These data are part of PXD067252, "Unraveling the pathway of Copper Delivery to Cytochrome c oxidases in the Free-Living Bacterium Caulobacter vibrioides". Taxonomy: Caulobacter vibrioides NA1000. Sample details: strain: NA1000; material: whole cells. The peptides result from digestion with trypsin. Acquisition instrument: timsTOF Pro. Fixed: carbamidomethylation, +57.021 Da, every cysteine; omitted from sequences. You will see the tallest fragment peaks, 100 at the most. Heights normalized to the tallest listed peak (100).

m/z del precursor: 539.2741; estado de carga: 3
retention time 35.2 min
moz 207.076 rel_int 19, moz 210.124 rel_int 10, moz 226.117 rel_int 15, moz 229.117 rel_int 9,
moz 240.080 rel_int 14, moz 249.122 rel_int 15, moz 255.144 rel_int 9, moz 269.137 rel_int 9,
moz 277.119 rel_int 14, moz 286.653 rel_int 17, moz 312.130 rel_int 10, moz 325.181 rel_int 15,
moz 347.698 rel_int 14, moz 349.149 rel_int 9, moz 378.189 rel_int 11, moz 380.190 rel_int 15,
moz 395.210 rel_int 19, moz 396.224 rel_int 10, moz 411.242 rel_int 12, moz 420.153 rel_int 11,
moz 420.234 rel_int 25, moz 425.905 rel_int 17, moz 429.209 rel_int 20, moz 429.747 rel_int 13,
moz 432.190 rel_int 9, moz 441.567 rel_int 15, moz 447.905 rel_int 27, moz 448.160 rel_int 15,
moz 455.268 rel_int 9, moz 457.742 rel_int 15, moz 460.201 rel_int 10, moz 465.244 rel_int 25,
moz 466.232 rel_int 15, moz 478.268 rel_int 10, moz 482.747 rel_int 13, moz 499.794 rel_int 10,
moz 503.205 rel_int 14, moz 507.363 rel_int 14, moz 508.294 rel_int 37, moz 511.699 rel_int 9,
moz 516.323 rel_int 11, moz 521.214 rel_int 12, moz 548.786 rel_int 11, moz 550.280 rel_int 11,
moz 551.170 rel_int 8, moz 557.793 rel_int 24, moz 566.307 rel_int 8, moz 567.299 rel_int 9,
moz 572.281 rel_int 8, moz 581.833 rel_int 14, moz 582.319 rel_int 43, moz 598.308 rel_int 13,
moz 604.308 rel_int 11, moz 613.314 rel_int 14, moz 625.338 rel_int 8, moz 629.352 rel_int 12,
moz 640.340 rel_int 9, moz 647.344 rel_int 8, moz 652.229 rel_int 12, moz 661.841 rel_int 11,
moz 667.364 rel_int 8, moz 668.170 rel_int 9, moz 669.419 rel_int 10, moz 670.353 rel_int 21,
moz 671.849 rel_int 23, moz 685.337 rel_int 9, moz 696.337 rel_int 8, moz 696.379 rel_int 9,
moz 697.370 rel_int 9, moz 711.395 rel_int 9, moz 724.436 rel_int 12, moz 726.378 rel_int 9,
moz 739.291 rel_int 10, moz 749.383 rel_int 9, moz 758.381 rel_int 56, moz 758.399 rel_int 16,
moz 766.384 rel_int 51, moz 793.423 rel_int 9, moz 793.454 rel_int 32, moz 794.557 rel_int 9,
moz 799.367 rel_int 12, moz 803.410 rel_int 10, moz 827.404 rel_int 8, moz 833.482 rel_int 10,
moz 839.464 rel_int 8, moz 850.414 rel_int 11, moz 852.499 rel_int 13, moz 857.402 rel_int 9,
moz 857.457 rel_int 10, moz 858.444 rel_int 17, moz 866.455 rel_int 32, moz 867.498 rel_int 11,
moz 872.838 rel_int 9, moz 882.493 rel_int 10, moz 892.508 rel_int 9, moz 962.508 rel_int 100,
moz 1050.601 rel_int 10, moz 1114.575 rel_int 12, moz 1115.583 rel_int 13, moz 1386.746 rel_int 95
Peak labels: 286.653 y4(2+); 758.381 y5 +W; 857.457 y6 +V; 1114.575 y9 +TGV; 557.793 y9(2+); 670.353 y11(2+) +PQ; 277.119 b2 +FE; 858.444 b8; 793.454 y6-CH4SO; 548.786 y9-H2O(2+); 613.314 y10-NH3(2+); 661.841 y11-NH3(2+); 249.122 a2; 1115.583 y9 iso1
Top candidate: FEPQTGVVWLHM(+15.99)R
Probability correct: 0.90
Explained intensity: 17% | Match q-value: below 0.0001 | Source protein: Mitochondrial-type Fe-S cluster assembly protein NFU (CCNA_00060, A0A0H3C5V1) | Residues: 143-155 | Species: Caulobacter vibrioides | Observed mass: 1614.800 Da | Residues whose order the peaks leave open: F1-E2, P3-Q4, T5-V7, L10-R13